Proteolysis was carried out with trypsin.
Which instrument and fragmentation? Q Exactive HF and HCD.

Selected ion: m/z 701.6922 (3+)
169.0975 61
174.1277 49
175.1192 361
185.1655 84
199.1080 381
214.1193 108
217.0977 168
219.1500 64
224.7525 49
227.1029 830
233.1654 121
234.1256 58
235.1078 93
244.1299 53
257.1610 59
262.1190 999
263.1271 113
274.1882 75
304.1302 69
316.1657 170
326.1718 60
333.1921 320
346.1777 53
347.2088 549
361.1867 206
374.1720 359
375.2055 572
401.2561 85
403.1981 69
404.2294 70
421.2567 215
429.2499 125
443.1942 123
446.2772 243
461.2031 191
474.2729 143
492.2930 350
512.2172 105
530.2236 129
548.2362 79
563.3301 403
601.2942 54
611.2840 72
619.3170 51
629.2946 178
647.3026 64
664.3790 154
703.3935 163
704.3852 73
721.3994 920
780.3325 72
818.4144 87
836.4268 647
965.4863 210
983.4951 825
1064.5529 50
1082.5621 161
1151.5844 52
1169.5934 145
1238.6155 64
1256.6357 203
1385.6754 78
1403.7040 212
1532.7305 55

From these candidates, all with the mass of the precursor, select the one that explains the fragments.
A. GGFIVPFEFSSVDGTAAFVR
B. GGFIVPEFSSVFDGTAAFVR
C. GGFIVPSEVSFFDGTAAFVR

Option B.

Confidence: 99%
Fragment ions: 175.1192 = y1, 274.1882 = y2, 421.2567 = y3, 492.2930 = y4, 563.3301 = y5, 664.3790 = y6, 721.3994 = y7, 836.4268 = y8, 983.4951 = y9, 1082.5621 = y10, 1169.5934 = y11, 1256.6357 = y12, 1403.7040 = y13, 1532.7305 = y14, 262.1190 = b3, 375.2055 = b4, 474.2729 = b5, 257.1610 = y2-NH3, 404.2294 = y3-NH3, 703.3935 = y7-H2O, 818.4144 = y8-H2O, 965.4863 = y9-H2O, 1064.5529 = y10-H2O, 1151.5844 = y11-H2O, 1238.6155 = y12-H2O, 1385.6754 = y13-H2O, 234.1256 = a3, 347.2088 = a4, 446.2772 = a5, 199.1080 = internal PE-CO, 217.0977 = internal FS-H2O, 227.1029 = internal PE, 235.1078 = internal FS, 244.1299 = internal TAA, 326.1718 = internal VPE, 374.1720 = internal PEF, 461.2031 = internal PEFS, 548.2362 = internal PEFSS, 647.3026 = internal PEFSSV